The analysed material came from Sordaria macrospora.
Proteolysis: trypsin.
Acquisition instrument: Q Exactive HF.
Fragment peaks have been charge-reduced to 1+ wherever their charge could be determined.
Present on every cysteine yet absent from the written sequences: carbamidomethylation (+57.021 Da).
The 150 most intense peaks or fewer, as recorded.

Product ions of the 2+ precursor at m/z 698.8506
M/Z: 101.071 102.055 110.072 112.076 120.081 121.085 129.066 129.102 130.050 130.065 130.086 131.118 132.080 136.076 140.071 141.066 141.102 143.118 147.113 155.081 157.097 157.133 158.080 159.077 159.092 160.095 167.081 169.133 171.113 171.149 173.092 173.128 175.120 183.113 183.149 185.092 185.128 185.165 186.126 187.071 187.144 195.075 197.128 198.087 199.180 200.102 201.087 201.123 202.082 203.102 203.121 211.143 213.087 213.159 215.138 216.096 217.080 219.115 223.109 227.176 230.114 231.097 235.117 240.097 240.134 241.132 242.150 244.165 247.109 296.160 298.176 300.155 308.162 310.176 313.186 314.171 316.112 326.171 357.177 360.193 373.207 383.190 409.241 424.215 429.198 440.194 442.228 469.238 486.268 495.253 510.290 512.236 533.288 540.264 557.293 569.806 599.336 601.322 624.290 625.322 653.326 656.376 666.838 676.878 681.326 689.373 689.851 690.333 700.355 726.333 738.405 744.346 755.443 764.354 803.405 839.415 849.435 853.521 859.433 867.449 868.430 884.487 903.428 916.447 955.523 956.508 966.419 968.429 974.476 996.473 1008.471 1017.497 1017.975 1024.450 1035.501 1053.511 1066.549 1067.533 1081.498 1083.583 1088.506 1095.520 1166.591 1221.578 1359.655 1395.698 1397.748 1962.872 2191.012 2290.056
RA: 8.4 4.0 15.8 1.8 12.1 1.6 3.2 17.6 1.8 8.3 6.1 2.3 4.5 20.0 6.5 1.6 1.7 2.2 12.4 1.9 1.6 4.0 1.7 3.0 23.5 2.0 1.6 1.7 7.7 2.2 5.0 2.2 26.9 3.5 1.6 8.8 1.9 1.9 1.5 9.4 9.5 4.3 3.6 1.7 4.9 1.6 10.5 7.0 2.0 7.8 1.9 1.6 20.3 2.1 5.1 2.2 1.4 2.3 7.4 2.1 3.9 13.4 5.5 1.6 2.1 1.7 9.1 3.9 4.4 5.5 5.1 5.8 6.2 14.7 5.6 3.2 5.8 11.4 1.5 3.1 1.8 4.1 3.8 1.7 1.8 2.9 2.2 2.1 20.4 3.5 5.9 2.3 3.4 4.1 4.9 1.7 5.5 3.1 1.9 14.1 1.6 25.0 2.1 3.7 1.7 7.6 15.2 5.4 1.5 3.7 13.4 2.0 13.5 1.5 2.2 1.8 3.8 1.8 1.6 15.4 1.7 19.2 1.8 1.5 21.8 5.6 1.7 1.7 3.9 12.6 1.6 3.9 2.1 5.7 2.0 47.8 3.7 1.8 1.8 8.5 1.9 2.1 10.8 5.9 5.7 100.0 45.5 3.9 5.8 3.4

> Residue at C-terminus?
Lysine [K].

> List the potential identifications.
ETIGEEIDTVYK (0.90)

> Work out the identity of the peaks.
102.055 a(1)
129.102 y(1)-18
130.086 y(1)-17
136.076 Y immonium
147.113 y(1)
203.102 a(2)
213.087 b(2)-18
231.097 b(2)
300.155 internal IGE
310.176 y(2)
316.112 internal GEE
326.171 b(3)-18
383.190 b(4)-18
409.241 y(3)
429.198 internal IGEE
510.290 y(4)
512.236 b(5)-18
625.322 y(5)
689.851 p-18^2+
690.333 p-17^2+
738.405 y(6)
849.435 y(7)-18
867.449 y(7)
996.473 y(8)
1035.501 y(9)-18
1053.511 y(9)
1166.591 y(10)

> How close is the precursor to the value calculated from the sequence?
Using the theoretical m/z of 698.8457, one obtains an error of +6.9 ppm.

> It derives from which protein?
AMP-dependent synthetase/ligase domain-containing protein (SMACR_01764, A0A8S9A0U6), residues 57 to 68.